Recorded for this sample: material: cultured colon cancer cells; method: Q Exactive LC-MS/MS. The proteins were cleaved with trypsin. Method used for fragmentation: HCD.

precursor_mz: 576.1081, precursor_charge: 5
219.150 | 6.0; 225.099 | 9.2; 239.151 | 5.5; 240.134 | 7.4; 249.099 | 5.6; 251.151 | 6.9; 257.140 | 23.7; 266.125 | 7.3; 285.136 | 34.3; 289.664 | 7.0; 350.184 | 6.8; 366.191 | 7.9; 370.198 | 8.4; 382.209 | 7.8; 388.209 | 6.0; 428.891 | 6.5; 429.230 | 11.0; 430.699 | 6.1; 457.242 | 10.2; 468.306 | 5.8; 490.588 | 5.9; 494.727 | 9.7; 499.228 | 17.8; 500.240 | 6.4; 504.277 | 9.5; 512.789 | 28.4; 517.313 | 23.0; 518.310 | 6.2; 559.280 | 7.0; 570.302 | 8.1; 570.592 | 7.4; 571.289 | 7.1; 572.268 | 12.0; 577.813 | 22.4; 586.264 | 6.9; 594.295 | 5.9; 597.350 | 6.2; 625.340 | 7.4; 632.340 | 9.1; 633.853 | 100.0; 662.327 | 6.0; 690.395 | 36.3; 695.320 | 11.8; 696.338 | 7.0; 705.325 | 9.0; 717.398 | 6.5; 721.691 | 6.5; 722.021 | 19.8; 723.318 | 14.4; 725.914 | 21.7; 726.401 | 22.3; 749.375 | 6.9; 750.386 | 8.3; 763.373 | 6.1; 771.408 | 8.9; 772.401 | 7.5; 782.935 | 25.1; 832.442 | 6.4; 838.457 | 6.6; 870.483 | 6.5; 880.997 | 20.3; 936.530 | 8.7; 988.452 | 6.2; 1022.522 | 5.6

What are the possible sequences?
HFVDSHHQKPVNAIIEHVRDGSVVR (99%)

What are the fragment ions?
517.313 is y5 | 632.340 is y6 | 512.789 is y9^2 | 633.853 is y11^2 | 690.395 is y12^2 | 725.914 is y13^2 | 782.935 is y14^2 | 880.997 is y16^2 | 285.136 is b2 | 499.228 is b4 | 586.264 is b5 | 723.318 is b6 | 430.699 is b7^2 | 988.452 is b8 | 494.727 is b8^2 | 749.375 is b13^2 | 771.408 is y7-NH3 | 870.483 is y8-NH3 | 504.277 is y9-NH3^2 | 625.340 is y11-NH3^2 | 717.398 is y13-NH3^2 | 936.530 is y17-NH3^2 | 366.191 is b3-H2O | 257.140 is a2 | 225.099 is SH internal | 266.125 is HQ internal | 382.209 is PVNA internal

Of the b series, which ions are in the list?
b2, b4, b5, b6, b7, b8 and b13.